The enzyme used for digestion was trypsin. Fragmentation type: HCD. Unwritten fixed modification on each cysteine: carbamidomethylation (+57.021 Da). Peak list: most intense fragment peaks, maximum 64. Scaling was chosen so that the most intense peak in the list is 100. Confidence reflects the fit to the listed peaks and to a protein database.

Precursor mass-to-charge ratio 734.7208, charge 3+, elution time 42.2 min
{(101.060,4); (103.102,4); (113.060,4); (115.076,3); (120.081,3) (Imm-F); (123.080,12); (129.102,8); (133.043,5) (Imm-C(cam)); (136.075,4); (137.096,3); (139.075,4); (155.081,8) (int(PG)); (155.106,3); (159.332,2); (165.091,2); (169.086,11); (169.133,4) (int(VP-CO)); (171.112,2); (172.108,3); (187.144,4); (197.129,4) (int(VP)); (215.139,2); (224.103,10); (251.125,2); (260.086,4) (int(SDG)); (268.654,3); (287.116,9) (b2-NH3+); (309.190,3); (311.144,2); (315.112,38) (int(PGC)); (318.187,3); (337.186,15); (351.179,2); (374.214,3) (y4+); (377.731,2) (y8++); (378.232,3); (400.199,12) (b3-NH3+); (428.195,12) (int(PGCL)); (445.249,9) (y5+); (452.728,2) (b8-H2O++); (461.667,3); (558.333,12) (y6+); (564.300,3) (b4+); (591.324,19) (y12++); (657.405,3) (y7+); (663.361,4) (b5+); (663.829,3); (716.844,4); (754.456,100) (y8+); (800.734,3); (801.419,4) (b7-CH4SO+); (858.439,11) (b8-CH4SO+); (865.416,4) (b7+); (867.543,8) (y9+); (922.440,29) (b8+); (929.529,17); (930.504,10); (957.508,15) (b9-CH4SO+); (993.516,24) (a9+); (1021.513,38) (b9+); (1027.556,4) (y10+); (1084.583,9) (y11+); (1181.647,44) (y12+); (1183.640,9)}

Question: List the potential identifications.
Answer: {"M(ox)RLFVSDGVPGCLPVLAAAGR": "99%"}

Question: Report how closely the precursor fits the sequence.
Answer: Calc. m/z 734.7222, error -2.0 ppm.